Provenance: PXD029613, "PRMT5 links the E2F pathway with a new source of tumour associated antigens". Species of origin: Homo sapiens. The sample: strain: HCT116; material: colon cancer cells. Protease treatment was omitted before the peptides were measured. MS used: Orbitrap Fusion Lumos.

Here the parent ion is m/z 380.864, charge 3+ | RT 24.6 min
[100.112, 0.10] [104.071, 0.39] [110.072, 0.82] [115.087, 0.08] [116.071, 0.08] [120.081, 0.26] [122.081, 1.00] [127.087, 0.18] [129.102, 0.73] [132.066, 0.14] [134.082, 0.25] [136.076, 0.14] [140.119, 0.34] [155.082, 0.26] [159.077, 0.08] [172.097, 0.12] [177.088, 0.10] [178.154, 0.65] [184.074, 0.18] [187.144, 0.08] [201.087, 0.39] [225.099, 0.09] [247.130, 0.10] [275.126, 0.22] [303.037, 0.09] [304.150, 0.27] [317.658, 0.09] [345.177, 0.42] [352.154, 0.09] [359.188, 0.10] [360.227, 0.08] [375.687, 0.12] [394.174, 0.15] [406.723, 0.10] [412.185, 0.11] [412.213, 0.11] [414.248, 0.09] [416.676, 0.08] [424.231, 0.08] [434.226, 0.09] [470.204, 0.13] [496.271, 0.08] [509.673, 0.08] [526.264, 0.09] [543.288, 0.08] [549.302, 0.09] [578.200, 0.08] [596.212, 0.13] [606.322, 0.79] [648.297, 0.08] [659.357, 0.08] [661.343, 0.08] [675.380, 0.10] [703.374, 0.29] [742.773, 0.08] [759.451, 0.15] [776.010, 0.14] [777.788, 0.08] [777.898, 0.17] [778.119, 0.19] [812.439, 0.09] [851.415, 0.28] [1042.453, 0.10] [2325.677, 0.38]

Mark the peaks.
mz,ion
177.09,y2 +SA
675.38,y6
812.44,y7 +H
406.72,y7++
201.09,b2 +AE
375.69,b6++
851.42,b7 +T
526.26,b9++ +LS
159.08,y2-H2O
110.07,immonium H

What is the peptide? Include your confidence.
AEQHQRTLSA
Assignment confidence: confident, 99%

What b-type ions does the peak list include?
b2, b6, b7 and b9.

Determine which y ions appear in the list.
y2, y6 and y7.